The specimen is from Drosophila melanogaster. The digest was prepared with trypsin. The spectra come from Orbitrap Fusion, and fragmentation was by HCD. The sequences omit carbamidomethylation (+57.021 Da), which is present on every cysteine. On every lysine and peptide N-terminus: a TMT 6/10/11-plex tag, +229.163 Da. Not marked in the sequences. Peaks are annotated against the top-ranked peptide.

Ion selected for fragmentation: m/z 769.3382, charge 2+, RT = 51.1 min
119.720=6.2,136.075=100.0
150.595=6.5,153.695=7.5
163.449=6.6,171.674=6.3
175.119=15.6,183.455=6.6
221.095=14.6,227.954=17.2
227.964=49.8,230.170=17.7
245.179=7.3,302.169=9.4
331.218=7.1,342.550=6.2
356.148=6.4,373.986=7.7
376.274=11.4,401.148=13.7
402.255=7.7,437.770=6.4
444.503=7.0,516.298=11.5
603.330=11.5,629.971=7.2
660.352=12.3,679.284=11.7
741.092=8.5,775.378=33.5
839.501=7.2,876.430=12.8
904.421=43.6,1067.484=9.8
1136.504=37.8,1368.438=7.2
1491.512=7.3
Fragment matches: 136.075 = imm(Y); 904.421 = b7; 1136.504 = b9-H2O; 775.378 = b6; 230.170 = intact tag; 221.095 = y2; 876.430 = a7; 660.352 = b5; 516.298 = b3; 603.330 = b4; 1067.484 = b8; 402.255 = b2; 331.218 = b1
Possible identities: {"TANSGDEYSYMA": "almost certain"}
PTMs: only the fixed ones | Molecular formula: C62[13C]4H97N14[15N]O25S | Error: +0.9 ppm | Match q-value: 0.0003 | From protein: Cullin-2 (Cul2, Q9V9R2) | Species: Drosophila melanogaster | Precursor neutral mass: 1536.662 Da